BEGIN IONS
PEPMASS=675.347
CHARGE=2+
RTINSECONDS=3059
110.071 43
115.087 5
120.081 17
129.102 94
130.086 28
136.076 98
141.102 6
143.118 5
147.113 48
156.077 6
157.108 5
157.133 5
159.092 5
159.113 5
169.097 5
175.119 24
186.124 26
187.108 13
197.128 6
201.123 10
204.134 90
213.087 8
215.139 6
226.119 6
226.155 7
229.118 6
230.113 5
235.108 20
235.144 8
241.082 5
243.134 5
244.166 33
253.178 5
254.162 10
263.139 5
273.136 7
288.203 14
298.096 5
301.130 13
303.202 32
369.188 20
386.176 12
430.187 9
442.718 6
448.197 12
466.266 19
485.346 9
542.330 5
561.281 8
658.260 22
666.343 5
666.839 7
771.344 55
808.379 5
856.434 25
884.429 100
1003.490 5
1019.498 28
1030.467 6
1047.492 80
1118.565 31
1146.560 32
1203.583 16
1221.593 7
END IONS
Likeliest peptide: RPDC[+57.0215]ELIYVGK [99%]
Cleavages seen: 8 of 10 | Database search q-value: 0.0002 | Neutral mass: 1348.679 Da | Termini: one end was not made by the enzyme | Order not fixed by the main ion series: R1-P2, C4-E5
Assigned peaks: 147.113: y1, 204.134: y2, 303.202: y3, 466.266: y4, 254.162: b2, 369.188: b3, 658.260: b5, 771.344: b6, 386.176: b6^2+, 884.429: b7, 442.718: b7^2+, 1047.492: b8, 1146.560: b9, 1203.583: b10, 129.102: y1-18, 130.086: y1-17, 186.124: y2-18, 187.108: y2-17, 1030.467: b8-17, 856.434: a7, 1019.498: a8, 1118.565: a9, 666.343: prec-18^2+, 666.839: prec-17^2+, 213.087: int. PD, 215.139: int. EL-28, 235.144: int. YV-28, 243.134: int. EL, 263.139: int. YV, 136.076: imm. Y

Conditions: The protein sample was treated with trypsin for digestion. The measurements used Orbitrap Exploris 480 as the mass spectrometer and HCD for fragmentation.